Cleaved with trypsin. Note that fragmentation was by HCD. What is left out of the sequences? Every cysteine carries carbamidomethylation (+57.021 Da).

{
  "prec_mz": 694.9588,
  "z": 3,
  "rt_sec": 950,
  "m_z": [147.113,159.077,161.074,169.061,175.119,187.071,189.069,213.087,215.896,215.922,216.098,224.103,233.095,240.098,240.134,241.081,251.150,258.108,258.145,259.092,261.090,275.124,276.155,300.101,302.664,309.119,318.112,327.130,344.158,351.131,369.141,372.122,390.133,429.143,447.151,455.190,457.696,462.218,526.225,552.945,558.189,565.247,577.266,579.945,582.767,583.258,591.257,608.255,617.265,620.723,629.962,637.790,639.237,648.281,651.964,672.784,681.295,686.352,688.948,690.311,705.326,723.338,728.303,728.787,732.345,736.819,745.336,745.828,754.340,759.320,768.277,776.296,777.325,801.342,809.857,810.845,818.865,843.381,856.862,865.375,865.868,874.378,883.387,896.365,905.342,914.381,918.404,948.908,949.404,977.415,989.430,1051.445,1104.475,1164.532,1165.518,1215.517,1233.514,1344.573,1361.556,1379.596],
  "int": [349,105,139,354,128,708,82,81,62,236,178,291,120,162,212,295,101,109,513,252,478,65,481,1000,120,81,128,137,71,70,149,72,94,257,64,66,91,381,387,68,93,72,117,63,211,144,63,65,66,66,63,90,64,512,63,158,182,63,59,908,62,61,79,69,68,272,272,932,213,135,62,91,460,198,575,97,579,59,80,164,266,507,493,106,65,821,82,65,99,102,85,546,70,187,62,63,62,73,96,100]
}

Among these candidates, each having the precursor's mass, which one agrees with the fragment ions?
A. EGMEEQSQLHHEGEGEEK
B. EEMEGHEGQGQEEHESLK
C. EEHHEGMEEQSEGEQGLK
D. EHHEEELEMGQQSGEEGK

Answer: A (EGMEEQSQLHHEGEGEEK). In terms of matched b and y ions, the counts are 21 for A, 5 for B, 3 for C and 3 for D.

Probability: 99%
Identified fragments: {"y1 +K": 147.11, "y2 +E": 276.16, "y4 +GE": 462.22, "y5 +E": 591.26, "y6 +G": 648.28, "y7 +E": 777.33, "y8 +H": 914.38, "y8++": 457.70, "y9 +H": 1051.45, "y9++": 526.23, "y10 +L": 1164.53, "y10++": 582.77, "y12++ +SQ": 690.31, "y13++ +Q": 754.34, "y14++ +E": 818.87, "y15++ +E": 883.39, "y16++ +M": 948.91, "y17++ +G": 977.42, "b2 +EG": 187.07, "b3 +M": 318.11, "b4 +E": 447.15, "y2-H2O": 258.15, "y7-H2O": 759.32, "y8-H2O": 896.37, "y11-H2O++": 637.79, "y13-H2O++": 745.34, "y13-NH3++": 745.83, "y14-H2O++": 809.86, "y15-H2O++": 874.38, "b2-H2O": 169.06, "b3-H2O": 300.10, "b4-H2O": 429.14, "b5-H2O": 558.19, "a2": 159.08, "precursor-H2O+++": 688.95, "int. GM-CO": 161.07, "int. GM": 189.07, "int. QS": 216.10, "int. ME-CO": 233.10, "int. EQ-H2O": 240.10, "int. EE-H2O": 241.08, "int. LH": 251.15, "int. EQ": 258.11, "int. EE": 259.09, "int. ME": 261.09, "int. HH": 275.12, "int. QSQ": 344.16, "int. MEE-H2O": 372.12, "int. MEE": 390.13, "y16++ 13C": 949.40}